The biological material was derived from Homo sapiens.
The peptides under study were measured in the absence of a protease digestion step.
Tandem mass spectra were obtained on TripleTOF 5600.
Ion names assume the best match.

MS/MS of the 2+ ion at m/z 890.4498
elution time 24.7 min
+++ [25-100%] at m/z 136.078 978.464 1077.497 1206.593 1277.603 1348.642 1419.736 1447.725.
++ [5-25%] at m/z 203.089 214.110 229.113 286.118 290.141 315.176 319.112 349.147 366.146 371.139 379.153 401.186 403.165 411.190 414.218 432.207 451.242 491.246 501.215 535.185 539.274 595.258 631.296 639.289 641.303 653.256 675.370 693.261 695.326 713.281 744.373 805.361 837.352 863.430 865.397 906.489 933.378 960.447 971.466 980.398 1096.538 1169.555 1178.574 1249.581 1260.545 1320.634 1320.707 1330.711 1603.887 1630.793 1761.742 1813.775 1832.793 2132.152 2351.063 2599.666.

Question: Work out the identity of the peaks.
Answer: 675.370 b5; 863.430 b7 +ST; 978.464 b8 +D; 539.274 b9 2+ +V; 1206.593 b10 +E; 1277.603 b11 +A; 1348.642 b12 +A; 1447.725 b13 +V; 744.373 b6-H2O; 960.447 b8-H2O; 1630.793 b15-H2O; 136.078 imm. Y

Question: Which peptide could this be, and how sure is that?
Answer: {"IRQNYSTDVEAAVNSL": "99%"}

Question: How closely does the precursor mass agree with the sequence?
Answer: theoretical_mz=890.4472; error=+2.9 ppm.

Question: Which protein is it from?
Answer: Ferritin light chain (FTL, P02792), residues 5 to 20.

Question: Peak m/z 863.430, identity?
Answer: Peak at m/z 863.430, assigned b7: the first 7 residues (IRQNYST), charge 1+.